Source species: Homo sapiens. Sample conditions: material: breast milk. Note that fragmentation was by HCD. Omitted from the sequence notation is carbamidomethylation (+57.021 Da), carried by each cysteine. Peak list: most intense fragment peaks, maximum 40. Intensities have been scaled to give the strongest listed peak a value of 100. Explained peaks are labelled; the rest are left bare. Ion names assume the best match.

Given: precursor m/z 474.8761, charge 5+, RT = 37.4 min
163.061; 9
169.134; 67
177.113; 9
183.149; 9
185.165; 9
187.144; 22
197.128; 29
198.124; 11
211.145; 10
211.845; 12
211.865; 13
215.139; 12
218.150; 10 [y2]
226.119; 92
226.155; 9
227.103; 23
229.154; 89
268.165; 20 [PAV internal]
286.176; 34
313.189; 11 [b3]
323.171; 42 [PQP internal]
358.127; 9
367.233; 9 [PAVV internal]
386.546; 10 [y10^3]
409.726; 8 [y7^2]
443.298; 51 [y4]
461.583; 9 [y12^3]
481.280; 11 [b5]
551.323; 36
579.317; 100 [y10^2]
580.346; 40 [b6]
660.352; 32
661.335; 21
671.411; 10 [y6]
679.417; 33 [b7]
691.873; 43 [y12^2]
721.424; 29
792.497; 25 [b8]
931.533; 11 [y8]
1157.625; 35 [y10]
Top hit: LAQPAVVLPVPQPEIM[+15.9949]EVPKAK
ID confidence: 0.99
PTMs: oxidation on M16 | Backbone bonds with an ion: 12 of 21 | Protein match: Beta-casein (CSN2, P05814) | Protein's organism: Homo sapiens | Measured neutral mass: 2369.344 Da | Order not shown by the fragments: L1-Q3, P4-A5, P9-V10, P11-Q12, P13-E14, E17-V18, P19-K20, A21-K22